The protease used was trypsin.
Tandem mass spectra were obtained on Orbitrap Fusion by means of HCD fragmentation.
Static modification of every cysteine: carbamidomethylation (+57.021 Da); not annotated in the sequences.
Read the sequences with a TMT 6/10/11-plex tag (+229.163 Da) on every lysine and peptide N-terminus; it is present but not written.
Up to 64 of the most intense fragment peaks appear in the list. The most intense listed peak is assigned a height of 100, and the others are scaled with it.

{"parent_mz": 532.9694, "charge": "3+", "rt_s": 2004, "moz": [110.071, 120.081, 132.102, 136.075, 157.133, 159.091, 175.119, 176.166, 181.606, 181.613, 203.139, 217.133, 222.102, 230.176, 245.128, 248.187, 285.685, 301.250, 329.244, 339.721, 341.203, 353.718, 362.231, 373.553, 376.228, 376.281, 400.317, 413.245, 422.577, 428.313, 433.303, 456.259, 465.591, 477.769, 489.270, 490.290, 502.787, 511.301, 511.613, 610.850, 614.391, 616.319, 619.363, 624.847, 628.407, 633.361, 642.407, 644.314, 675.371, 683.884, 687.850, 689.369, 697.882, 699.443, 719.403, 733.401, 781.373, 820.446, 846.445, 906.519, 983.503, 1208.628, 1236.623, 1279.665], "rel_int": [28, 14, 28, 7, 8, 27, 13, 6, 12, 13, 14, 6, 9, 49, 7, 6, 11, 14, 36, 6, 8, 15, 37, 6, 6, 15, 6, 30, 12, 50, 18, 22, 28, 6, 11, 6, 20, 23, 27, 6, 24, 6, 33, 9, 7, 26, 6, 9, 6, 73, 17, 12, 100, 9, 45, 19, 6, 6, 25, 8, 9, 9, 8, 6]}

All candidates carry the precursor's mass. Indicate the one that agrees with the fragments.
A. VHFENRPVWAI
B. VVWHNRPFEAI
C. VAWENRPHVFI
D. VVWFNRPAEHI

Select B (VVWHNRPFEAI). How many b and y ions match? 5 for A, 12 for B, 3 for C and 6 for D.

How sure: 0.99
Explained peaks: 697.882 b9^2, 428.313 b2, 329.244 b1, 132.102 y1, 110.071 imm(H), 159.091 imm(W), 633.361 b8^2, 846.445 y7, 614.391 b3, 511.301 b6^2, 502.787 b6-17^2, 733.401 b10^2, 203.139 y2, 301.250 a1, 120.081 imm(F), 689.369 b9-17^2, 624.847 b8-17^2, 983.503 y8, 245.128 int PF, 217.133 int PF-28, 400.317 a2, 376.228 b4^2